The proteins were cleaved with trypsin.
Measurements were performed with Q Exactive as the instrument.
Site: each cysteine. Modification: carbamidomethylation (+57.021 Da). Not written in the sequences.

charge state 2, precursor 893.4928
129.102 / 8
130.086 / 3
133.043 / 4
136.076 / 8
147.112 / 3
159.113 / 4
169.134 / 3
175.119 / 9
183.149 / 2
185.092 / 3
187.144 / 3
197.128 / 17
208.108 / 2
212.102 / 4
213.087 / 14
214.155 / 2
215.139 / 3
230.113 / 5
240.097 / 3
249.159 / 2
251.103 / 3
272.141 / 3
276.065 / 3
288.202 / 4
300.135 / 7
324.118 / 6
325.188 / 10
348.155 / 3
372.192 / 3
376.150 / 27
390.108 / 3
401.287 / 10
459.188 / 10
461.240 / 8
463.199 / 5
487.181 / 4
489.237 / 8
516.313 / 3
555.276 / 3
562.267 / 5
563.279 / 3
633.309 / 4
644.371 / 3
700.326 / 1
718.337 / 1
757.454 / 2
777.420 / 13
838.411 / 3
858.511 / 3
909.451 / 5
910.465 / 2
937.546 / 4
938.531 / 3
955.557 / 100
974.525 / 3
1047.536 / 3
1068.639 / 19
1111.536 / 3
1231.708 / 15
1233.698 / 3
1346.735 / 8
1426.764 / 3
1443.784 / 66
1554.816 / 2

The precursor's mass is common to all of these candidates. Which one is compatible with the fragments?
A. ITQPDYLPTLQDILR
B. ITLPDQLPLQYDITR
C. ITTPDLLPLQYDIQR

ITQPDYLPTLQDILR, listed as A. The counts of b and y ions that match are 15 for A, 2 for B and 2 for C.

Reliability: 0.99
Labelled peaks:
ion	m/z
imm(Y)	136.076
y1	175.119
PD-CO internal	185.092
a2	187.144
b2-H2O	197.128
TQ-H2O internal	212.102
PD internal	213.087
b2	215.139
TQ internal	230.113
y2	288.202
b3-H2O	325.188
PDY internal	376.150
y3	401.287
PDYL internal	489.237
y4	516.313
b5	555.276
y5	644.371
b6-H2O	700.326
b6	718.337
y6	757.454
y13-H2O²⁺	777.420
y7	858.511
b8-H2O	910.465
y8-H2O	937.546
y8-NH3	938.531
y8	955.557
y9	1068.639
y10	1231.708
y11	1346.735
y12-NH3	1426.764
y12	1443.784
y13-NH3	1554.816